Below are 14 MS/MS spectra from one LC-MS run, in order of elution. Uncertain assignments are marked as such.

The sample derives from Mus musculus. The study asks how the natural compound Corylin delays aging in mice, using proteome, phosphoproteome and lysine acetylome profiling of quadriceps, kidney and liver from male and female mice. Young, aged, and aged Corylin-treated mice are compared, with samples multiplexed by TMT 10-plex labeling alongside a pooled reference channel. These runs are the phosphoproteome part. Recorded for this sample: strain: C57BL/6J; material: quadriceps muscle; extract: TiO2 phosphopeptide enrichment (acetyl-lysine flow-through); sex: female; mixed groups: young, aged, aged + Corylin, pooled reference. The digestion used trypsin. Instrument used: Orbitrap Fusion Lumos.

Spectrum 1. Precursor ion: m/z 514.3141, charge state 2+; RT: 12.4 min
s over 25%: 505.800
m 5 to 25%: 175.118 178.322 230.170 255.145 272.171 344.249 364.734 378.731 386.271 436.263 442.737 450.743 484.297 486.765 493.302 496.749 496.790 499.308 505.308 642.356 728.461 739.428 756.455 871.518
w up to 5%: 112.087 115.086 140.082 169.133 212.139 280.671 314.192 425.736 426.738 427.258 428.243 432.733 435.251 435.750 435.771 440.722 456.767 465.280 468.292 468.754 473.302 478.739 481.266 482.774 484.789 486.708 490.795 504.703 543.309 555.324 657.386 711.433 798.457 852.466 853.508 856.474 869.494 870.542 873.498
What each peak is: immonium R-NH3 = 112.087, y1 = 175.118, tag ion = 230.170, y2-NH3 = 255.145, y2 = 272.171, b5^2 = 378.731, b1 = 386.271, b6^2 = 427.258, y4 = 468.292, b2 = 473.302, parent-H2O^2 = 505.308, parent-NH3^2 = 505.800, b3-NH3 = 543.309, y5 = 555.324, y6 = 642.356, b4 = 657.386, a5 = 728.461, b5-NH3 = 739.428, b5 = 756.455, b6 = 853.508
Match: (+229.16)-RSSPVPR
Confidence: likely
Other possibilities: none found

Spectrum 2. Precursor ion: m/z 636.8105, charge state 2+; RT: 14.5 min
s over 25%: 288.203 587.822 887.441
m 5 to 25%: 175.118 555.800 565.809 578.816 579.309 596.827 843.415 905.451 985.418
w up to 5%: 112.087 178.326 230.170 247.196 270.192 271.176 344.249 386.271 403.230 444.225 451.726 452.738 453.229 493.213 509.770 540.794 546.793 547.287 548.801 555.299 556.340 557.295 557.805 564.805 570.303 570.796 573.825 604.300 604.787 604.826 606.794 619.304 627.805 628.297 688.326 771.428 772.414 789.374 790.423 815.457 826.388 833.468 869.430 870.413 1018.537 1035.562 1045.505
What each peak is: immonium R-NH3 = 112.087, y1 = 175.118, tag ion = 230.170, y2-H2O = 270.192, y2-NH3 = 271.176, y2 = 288.203, b1 = 386.271, y3 = 403.230, b6-H3PO4^2 = 444.225, b6^2 = 493.213, b3-H3PO4 = 556.340, parent-H3PO4^2 = 587.822, y5 = 619.304, parent-H2O^2 = 627.805, parent-NH3^2 = 628.297, y6-H3PO4 = 688.326, b5-H3PO4 = 772.414, y7-H3PO4 = 789.374, b6-H3PO4 = 887.441, b6 = 985.418
Match: (+229.16)-RTS(+79.97)SEDLR
Confidence: likely
Other possibilities: (+229.16)-RT(+79.97)SSEDLR - long shot

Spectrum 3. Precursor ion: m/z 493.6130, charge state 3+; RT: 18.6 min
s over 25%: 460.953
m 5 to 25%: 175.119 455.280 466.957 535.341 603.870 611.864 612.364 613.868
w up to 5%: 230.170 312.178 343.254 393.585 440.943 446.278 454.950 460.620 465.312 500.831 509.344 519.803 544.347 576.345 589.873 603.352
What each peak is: y1 = 175.119, tag ion = 230.170, y2 = 312.178, b1 = 343.254, parent-H3PO4^3 = 460.953, b4^2 = 465.312, b5^2 = 500.831, y7-H3PO4^2 = 519.803, b6-H3PO4^2 = 535.341, b7-H3PO4^2 = 603.870
Match: (+229.16)-IQTK(+229.16)AS(+79.97)HR
Confidence: likely
Other possibilities: none found

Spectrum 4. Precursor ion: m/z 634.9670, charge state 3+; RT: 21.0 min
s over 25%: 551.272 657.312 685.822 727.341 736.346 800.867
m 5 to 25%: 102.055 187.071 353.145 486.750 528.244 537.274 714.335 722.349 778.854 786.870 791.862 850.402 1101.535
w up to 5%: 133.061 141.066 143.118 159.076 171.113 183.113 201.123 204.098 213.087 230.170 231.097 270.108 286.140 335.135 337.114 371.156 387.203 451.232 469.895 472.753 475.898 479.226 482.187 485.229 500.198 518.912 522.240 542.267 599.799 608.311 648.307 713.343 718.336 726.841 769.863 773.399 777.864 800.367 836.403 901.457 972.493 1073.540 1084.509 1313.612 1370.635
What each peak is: -
Match: no confident match

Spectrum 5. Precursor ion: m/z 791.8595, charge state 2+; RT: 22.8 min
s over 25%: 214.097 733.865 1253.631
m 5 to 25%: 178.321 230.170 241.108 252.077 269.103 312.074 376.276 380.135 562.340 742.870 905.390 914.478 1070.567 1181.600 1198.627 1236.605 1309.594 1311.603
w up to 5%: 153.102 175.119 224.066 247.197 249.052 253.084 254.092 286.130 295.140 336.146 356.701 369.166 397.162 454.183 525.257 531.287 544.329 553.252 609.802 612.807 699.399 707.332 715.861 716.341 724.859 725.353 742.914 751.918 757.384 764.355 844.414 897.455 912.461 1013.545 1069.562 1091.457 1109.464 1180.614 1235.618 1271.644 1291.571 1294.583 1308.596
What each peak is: -
Match: not identified

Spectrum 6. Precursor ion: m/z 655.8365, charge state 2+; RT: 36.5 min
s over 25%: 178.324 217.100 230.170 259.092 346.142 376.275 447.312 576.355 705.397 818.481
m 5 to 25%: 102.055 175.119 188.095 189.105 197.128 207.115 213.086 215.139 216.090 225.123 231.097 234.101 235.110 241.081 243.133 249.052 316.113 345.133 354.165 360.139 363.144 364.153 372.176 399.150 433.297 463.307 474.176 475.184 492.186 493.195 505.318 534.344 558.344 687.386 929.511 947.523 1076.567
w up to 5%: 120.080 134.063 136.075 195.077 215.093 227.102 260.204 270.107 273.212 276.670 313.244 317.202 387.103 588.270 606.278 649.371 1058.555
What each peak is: -
Match: not identified

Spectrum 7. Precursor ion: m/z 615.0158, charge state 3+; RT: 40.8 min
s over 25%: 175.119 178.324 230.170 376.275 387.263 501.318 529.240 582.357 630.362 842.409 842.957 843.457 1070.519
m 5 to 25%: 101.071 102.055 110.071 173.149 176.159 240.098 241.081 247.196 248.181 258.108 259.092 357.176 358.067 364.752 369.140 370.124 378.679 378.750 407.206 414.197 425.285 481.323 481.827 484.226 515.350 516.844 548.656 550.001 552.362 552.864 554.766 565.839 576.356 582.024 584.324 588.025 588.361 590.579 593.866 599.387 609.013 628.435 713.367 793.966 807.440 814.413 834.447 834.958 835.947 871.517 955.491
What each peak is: -
Match: not identified

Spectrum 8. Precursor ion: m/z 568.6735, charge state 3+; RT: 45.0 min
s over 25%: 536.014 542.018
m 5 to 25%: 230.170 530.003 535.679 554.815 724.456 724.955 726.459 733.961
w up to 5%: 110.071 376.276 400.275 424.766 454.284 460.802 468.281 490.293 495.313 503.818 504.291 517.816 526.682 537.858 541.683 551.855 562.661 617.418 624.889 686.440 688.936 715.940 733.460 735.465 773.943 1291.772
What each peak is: tag ion = 230.170, y1 = 376.276, b2 = 400.275, b4^2 = 460.802, b5-H3PO4^2 = 495.313, parent-H3PO4^3 = 536.014, b6-H3PO4^2 = 551.855, parent-H2O^3 = 562.661, y3 = 617.418, y4-H3PO4 = 686.440
Match: (+229.16)-GLYK(+229.16)S(+79.97)IQK(+229.16)
Confidence: very likely
Other possibilities: none found
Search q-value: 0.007
Order taken from the database: G1-L2, Y3-K4, I6-Q7

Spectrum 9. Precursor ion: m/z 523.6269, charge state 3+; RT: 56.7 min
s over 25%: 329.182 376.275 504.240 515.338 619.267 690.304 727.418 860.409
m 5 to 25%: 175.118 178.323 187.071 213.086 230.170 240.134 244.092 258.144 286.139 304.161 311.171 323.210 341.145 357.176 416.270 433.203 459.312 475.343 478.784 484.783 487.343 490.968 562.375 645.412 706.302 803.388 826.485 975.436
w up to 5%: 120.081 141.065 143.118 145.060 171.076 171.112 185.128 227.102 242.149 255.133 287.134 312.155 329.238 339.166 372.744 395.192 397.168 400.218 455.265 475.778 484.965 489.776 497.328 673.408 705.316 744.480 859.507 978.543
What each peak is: tag ion = 230.170, VPD internal = 312.155, y4-H3PO4^2 = 323.210, b1 = 329.238, y5-H3PO4^2 = 372.744, y1 = 376.275, b2 = 416.270, y2 = 475.343, y7-H3PO4^2 = 478.784, a3 = 487.343, parent-H3PO4^3 = 490.968, b3-H2O = 497.328, b3 = 515.338, y3 = 562.375, y4-H3PO4 = 645.412, b5 = 727.418, y5-H3PO4 = 744.480, b6 = 826.485, y6-H3PO4 = 859.507
Match: (+229.16)-VSVPDVT(+79.97)SVK(+229.16)
Confidence: near certain
Other possibilities: none found
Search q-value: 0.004
Order taken from the database: P4-D5

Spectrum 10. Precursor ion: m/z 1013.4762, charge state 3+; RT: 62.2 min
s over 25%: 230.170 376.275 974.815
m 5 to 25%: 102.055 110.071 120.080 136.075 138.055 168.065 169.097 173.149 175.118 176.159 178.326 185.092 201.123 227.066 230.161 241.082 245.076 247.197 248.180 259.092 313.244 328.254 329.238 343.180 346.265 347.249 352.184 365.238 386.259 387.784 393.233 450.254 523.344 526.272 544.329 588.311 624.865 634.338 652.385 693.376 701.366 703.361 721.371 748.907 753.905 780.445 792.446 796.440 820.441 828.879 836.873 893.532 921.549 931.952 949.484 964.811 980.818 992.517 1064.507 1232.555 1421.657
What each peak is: -
Match: unassigned

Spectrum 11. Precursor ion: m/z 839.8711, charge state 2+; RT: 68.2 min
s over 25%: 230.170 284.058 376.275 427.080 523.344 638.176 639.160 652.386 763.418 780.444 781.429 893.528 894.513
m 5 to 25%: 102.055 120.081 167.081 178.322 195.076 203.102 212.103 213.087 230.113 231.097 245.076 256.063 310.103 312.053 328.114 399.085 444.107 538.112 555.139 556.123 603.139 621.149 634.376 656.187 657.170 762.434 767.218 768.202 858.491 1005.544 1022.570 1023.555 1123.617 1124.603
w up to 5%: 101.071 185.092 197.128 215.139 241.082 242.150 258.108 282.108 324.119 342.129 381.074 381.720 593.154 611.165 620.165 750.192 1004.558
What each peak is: -
Match: unknown

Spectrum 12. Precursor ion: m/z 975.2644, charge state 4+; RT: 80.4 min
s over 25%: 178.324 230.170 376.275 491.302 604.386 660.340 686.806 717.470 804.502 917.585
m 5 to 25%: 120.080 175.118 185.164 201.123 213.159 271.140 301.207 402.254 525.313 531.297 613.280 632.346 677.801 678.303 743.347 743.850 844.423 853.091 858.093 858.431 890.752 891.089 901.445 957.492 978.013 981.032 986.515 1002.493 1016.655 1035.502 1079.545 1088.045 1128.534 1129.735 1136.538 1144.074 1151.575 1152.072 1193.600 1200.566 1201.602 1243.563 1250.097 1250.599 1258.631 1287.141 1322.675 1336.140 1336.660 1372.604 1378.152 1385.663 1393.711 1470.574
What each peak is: -
Match: unidentified

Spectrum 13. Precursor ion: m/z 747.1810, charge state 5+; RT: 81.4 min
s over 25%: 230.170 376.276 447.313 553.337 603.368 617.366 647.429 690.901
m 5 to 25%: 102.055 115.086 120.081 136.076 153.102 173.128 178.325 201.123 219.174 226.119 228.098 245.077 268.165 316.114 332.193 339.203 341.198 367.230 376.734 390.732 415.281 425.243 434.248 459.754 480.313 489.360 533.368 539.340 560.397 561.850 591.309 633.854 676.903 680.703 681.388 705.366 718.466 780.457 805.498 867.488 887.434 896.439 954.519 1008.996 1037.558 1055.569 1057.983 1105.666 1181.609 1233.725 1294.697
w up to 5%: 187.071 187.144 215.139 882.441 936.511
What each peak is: -
Match: no confident match

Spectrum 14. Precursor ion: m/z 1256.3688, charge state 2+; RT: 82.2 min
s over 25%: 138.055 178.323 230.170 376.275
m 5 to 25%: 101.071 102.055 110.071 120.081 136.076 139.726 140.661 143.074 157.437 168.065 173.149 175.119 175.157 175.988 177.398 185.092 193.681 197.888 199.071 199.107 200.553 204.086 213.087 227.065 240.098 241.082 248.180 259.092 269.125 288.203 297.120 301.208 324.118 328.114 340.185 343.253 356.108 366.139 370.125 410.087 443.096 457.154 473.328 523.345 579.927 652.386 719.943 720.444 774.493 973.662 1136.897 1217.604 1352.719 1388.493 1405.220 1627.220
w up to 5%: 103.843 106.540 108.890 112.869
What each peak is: -
Match: unknown